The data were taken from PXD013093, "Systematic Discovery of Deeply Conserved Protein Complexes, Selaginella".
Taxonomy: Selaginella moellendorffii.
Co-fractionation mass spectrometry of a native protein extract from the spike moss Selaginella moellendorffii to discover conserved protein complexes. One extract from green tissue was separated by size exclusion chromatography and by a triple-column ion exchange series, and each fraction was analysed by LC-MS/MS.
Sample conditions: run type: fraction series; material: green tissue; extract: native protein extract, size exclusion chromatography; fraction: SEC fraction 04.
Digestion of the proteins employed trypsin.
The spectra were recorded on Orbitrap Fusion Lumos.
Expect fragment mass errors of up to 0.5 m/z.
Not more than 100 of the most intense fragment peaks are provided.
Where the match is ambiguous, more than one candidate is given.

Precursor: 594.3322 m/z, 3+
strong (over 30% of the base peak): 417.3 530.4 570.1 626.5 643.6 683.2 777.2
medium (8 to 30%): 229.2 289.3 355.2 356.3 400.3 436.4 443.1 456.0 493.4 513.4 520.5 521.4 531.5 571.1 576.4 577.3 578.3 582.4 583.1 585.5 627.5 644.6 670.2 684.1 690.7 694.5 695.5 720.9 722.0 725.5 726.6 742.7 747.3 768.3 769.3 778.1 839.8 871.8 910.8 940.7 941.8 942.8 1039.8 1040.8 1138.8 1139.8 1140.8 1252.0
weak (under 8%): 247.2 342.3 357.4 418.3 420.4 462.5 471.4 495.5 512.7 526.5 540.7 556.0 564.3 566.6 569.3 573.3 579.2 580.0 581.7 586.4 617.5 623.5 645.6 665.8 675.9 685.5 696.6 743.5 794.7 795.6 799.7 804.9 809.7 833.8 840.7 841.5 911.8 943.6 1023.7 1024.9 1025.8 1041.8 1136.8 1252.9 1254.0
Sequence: VEITPADIAEVLIQNR [very strong]
Precursor error: +1.0 ppm | Share of listed intensity explained: 56% | Cleavages seen: 11 of 15 | Protein's organism: Selaginella moellendorffii | Order not shown by the fragments: V1-E2, P5-D7, N15-R16
Peak labels:
289.3	y_2 +NR
417.3	y_3 +Q
530.4	y_4 +I
643.6	y_5 +L
742.7	y_6 +V
436.4	y_7^2 +E
670.2	y_12^2
720.9	y_13^2 +T
777.2	y_14^2 +I
229.2	b_2 +VE
342.3	b_3 +I
726.6	b_7
420.4	b_8^2 +I
456.0	b_9^2 +A
1039.8	b_10 +E
520.5	b_10^2
1138.8	b_11 +V
570.1	b_11^2
626.5	b_12^2 +L
683.2	b_13^2 +I
747.3	b_14^2 +Q
400.3	y_3-NH3
513.4	y_4-NH3
617.5	b_12-H2O^2
418.3	y_3 13C
531.5	y_4 13C
644.6	y_5 13C
1040.8	b_10 13C